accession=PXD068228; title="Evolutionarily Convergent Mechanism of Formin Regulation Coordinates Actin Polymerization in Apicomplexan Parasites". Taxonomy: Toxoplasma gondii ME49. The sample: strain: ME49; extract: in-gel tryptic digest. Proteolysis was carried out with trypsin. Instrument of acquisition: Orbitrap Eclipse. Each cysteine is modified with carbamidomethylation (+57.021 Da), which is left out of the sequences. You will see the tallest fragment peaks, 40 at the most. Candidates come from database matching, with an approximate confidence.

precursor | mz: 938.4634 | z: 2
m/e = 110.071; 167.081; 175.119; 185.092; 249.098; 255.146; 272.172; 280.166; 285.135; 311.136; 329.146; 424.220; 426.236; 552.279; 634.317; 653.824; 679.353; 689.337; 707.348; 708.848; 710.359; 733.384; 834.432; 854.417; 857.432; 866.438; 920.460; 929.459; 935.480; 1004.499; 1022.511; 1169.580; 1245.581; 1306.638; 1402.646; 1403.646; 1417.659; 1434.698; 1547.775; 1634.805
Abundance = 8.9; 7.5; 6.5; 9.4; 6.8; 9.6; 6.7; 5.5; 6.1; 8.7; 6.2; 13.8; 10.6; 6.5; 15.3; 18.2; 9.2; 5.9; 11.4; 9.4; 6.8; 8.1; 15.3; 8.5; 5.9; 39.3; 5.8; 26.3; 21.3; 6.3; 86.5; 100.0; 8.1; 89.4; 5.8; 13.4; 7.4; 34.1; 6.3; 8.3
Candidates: {"GSPSLQHFSTTVTSSSPR": "very strong"}
PTMs: none
Molecular formula: C79H126N24O29
Calculated mass: 1874.9123 Da
Precursor mass error: -0.0 ppm
Taxon: Toxoplasma gondii
Precursor neutral mass: 1874.912 Da
Residues the ladder does not order: G1-S2, T13-S16
Ion assignments:
1169.580 → y11
1306.638 → y12
1022.511 → y10
866.438 → y16(2+)
1434.698 → y13
929.459 → precursor-H2O(2+)
935.480 → y9
653.824 → y12(2+)
634.317 → y6
834.432 → y8
424.220 → b5-H2O
707.348 → b7
426.236 → internal-PSLQ
255.146 → y2-NH3
185.092 → internal-SP
708.848 → y13-H2O(2+)
679.353 → a7
110.071 → imm H
311.136 → b4-H2O
854.417 → b8
1634.805 → y15
733.384 → y7
167.081 → internal-SP-H2O
1417.659 → y13-NH3
710.359 → internal-PSLQHF
272.172 → y2
552.279 → b6-H2O
175.119 → y1
1547.775 → y14
1004.499 → y10-H2O
329.146 → b4
285.135 → internal-HF
857.432 → y16-H2O(2+)
689.337 → b7-H2O